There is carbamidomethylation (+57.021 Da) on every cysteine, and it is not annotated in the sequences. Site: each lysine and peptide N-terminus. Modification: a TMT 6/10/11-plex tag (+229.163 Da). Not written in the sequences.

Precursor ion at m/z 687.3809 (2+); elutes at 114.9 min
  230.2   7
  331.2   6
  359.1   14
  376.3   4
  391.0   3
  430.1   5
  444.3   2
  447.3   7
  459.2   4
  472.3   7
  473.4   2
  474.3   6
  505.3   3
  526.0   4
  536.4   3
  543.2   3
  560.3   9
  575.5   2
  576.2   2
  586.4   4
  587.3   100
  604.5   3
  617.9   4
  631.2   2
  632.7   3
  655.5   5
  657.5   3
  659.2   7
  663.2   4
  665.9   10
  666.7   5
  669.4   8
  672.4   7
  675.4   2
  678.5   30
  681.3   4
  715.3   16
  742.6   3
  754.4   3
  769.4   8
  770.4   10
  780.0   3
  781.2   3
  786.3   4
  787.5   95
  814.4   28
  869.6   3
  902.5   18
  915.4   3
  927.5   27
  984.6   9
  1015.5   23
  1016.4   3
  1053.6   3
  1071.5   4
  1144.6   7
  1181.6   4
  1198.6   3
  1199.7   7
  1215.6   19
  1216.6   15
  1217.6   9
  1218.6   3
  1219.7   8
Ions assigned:
447.3	y(4)
560.3	y(5)
787.5	y(7)
902.5	y(8)
1015.5	y(9)
359.1	b(1)
472.3	b(2)
587.3	b(3)
715.3	b(4)
814.4	b(5)
927.5	b(6)
984.6	b(7)
1071.5	b(8)
1199.7	b(9)
430.1	y(4)-NH3
543.2	y(5)-NH3
769.4	y(7)-H2O
770.4	y(7)-NH3
1053.6	b(8)-H2O
1181.6	b(9)-H2O
331.2	a(1)
444.3	a(2)
678.5	precursor-H2O(2+)
473.4	b(2) M+1
1016.4	y(9) M+1
Matches:
- EIDQVIGSQR [almost certain, 99%]
PTMs: only the fixed ones | Precursor mass error: -3.0 ppm | Explained intensity: 69% | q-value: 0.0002 | Observed mass: 1372.747 Da | Order not shown by the fragments: none

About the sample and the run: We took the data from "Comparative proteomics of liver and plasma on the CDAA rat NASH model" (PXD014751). This sample is of Rattus norvegicus origin. Sample details: strain: Han Wistar (RjHan:WI); time: 12 weeks on diet; diet: CDAA and CSAA animals mixed in one TMT plex. Proteolytic enzyme: trypsin. Instrument: Orbitrap Fusion Lumos, CID. Fragment m/z values are accurate only to about 0.5.